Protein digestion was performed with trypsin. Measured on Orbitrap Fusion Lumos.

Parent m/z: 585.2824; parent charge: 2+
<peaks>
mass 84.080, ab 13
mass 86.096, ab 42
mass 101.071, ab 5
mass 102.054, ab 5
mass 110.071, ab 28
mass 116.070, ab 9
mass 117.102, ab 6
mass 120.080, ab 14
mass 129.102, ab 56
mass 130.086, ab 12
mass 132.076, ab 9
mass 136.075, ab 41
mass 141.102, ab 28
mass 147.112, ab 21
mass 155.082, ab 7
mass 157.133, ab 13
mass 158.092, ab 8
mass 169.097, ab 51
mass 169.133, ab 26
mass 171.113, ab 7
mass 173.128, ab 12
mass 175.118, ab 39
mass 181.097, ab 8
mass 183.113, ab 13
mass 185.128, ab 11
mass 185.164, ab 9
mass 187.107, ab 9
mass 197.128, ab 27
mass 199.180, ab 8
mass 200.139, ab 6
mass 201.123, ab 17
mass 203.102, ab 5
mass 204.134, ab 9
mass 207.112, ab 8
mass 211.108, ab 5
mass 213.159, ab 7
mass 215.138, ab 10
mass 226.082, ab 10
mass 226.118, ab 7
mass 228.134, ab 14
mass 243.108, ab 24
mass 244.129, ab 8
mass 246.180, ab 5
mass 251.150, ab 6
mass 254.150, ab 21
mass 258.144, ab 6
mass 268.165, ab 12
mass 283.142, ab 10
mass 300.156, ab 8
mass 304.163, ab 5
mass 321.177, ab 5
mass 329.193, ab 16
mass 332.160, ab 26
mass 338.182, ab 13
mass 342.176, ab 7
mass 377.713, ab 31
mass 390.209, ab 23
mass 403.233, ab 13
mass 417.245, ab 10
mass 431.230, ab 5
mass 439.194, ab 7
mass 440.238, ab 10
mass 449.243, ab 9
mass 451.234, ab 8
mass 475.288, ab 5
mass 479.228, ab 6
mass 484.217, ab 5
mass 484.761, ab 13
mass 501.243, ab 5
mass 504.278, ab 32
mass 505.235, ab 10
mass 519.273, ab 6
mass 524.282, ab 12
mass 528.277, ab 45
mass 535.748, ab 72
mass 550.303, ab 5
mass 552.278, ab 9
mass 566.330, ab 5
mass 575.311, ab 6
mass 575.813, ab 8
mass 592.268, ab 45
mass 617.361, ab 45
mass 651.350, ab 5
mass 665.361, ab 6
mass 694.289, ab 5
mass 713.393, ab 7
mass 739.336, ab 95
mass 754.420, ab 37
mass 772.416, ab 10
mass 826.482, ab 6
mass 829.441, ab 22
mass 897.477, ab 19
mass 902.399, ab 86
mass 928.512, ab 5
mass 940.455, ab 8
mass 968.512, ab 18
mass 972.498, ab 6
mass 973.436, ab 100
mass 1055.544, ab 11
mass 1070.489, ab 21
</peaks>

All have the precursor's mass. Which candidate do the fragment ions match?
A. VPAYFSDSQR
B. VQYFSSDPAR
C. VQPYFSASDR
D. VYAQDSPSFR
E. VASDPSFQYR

A; VPAYFSDSQR. The counts of b and y ions that match are 12 for A, 4 for B, 4 for C, 3 for D and 6 for E.

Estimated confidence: 99%
Fragment ions: 101.071 (imm(Q)) | 120.080 (imm(F)) | 136.075 (imm(Y)) | 158.092 (y(1)-NH3) | 169.133 (a(2)) | 175.118 (y(1)) | 197.128 (b(2)) | 268.165 (b(3)) | 332.160 (internal PAY) | 390.209 (y(3)) | 403.233 (a(4)) | 431.230 (b(4)) | 479.228 (internal PAYF) | 505.235 (y(4)) | 535.748 (y(9)^2) | 592.268 (y(5)) | 739.336 (y(6)) | 902.399 (y(7)) | 973.436 (y(8)) | 1070.489 (y(9))